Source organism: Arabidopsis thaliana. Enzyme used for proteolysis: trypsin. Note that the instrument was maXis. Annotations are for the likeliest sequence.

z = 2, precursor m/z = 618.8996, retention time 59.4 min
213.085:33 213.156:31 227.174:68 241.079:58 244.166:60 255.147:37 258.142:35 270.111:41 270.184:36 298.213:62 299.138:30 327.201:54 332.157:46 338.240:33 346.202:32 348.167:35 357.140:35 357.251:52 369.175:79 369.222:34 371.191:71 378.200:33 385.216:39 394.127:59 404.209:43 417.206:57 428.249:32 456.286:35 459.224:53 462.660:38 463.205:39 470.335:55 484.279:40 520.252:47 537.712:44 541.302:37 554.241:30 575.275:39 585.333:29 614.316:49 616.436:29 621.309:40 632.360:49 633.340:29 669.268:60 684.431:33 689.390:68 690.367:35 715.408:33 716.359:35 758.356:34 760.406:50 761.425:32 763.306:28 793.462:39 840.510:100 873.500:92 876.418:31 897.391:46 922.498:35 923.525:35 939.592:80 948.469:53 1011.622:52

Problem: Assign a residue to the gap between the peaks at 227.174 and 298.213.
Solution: The observed gap, 71.039, agrees with the residue mass of alanine (A), 71.037.

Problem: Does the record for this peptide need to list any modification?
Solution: No, none to report.

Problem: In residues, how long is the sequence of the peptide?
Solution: A total of 12 residues.

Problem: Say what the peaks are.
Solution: y2+ +PK at 244.166; y3+ +L at 357.251; y4+ +I at 470.335; y6+ +VD at 684.431; y8+ +GV at 840.510; y9+ +V at 939.592; b2+ +LI at 227.174; b3+ +A at 298.213

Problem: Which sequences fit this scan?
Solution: LIAVGVVDILPK
Est. probability: 99%
Next best: none

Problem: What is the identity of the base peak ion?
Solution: For m/z 840.510, the assignment is y8+: the last 8 residues (GVVDILPK), charge 1+.

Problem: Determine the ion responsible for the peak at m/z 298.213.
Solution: The peak at m/z 298.213 is b3+: the first 3 residues (LIA), charge 1+.

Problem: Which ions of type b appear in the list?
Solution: b2 and b3.